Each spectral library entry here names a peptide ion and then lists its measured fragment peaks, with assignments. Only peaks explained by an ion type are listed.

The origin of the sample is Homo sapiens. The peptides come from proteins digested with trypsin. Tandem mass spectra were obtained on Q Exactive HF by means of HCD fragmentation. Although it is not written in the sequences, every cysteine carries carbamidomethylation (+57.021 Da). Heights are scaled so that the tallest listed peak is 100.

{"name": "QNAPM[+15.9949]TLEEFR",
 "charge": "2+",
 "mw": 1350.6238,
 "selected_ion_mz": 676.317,
 "mzs": [120.081, 175.118, 225.098, 226.082, 243.108, 314.146, 519.748, 693.354, 794.406, 941.438, 974.496, 1038.491, 1045.522],
 "intensities": [57, 89, 28, 44, 56, 32, 51, 34, 44, 26, 100, 44, 29],
 "assignment": ["imm. F", "y1", "b2-H2O", "b2-NH3", "b2", "b3", "y8++", "y5", "y6", "y7", "y8-CH4SO", "y8", "y9-CH4SO"]}
Match confidence: 0.99